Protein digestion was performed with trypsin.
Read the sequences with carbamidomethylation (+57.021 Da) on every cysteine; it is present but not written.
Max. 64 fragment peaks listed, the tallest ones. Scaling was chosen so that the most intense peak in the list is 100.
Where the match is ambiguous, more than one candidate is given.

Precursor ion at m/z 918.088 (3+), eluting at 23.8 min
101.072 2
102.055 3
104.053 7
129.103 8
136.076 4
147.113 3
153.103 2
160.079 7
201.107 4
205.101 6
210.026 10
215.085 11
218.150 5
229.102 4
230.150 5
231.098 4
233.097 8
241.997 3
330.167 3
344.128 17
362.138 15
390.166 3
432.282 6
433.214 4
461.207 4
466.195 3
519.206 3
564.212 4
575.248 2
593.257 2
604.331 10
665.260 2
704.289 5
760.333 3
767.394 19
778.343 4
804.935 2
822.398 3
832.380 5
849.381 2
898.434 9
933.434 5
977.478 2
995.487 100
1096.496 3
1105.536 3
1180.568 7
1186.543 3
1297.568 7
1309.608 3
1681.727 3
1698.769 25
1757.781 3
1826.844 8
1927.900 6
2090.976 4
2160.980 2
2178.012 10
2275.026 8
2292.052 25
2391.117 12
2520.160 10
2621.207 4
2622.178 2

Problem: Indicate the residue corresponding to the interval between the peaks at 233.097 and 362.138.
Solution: Between the peaks lies a gap of 129.041, matching glutamate (E), for which the residue mass is 129.043.

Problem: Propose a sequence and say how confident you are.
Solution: MTEVNSYTKPYEEGQPMYGDTIAK 99%

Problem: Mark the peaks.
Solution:
Imm-Q	101.072
Imm-E	102.055
Imm-M	104.053
y1-H2O	129.103
Imm-Y	136.076
y1	147.113
internal PM-CO	201.107
a2	205.101
b2-H2O	215.085
y2	218.150
internal PM	229.102
internal TK	230.150
internal TE	231.098
b2	233.097
internal TEV	330.167
b3-H2O	344.128
b3	362.138
internal PYE	390.166
y4	432.282
a4	433.214
b4	461.207
internal NSYT	466.195
internal PYEE	519.206
internal PMYGD	564.212
b5	575.248
y6	604.331
internal PMYGDT	665.260
internal PYEEGQ	704.289
y7	767.394
y8	898.434
y9-H2O	977.478
y9	995.487
y10-H2O	1105.536
y11	1180.568
b11-NH3	1297.568
y12	1309.608
y15	1698.769
b15	1757.781
y17	1927.900
y18	2090.976
y19-NH3	2160.980
y19	2178.012
y20-NH3	2275.026
y20	2292.052
y21	2391.117
y22	2520.160
y23	2621.207

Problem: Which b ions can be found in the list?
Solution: b2, b3, b4, b5 and b15.

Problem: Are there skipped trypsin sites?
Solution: No missed cleavages.